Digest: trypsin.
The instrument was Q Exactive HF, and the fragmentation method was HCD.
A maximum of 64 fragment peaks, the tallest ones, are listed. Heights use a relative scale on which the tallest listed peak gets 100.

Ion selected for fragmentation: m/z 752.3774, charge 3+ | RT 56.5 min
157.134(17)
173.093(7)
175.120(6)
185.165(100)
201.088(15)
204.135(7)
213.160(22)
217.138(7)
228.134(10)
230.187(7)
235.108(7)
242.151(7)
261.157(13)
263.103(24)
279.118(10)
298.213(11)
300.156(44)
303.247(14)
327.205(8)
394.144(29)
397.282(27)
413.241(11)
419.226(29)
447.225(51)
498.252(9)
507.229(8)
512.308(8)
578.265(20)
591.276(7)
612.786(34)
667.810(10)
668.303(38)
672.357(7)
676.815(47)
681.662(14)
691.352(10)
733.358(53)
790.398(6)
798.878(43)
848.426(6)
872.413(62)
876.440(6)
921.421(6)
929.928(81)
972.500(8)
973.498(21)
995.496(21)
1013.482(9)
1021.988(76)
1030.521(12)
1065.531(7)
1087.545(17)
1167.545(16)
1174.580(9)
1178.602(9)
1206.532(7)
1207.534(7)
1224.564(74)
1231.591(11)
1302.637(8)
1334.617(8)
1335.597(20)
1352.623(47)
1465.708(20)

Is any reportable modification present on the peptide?
Reportable modification: yes; propionylation on K3.

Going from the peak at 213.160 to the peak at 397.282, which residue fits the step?
A gap of 184.122 fits lysine (K) with propionylation, residue mass 184.121.

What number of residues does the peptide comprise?
The peptide is 21 residues long.

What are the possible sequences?
VIK(prop)DFMIQGGDFTRGDGTGGK
Probability correct: 0.90

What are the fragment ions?
y2 +GK (204.135), y3 +G (261.157), y5 +GT (419.226), y7 +GD (591.276), y9 +TR (848.426), y10 +F (995.496), y10(2+) (498.252), y12 +GD (1167.545), y13 +G (1224.564), y13(2+) (612.786), y14 +Q (1352.623), y14(2+) (676.815), y15 +I (1465.708), y15(2+) (733.358), y16(2+) +M (798.878), y17(2+) +F (872.413), y18(2+) +D (929.928), y19(2+) +K(prop) (1021.988), y19(3+) (681.662), b2 +VI (213.160), b3 +K(prop) (397.282), b4 +D (512.308), y4-NH3(2+) (173.093), y13-NH3 (1207.534), y14-H2O (1334.617), y14-NH3 (1335.597), y14-H2O(2+) (667.810), y14-NH3(2+) (668.303), y18-NH3(2+) (921.421), y19-NH3(2+) (1013.482), a2 (185.165), DF-CO internal (235.108), IQ internal (242.151), DF internal (263.103), FM internal (279.118), IK(prop) internal (298.213), K(prop)D internal (300.156), DFM internal (394.144), IK(prop)D internal (413.241), K(prop)DF internal (447.225), DFMI internal (507.229), K(prop)DFM internal (578.265)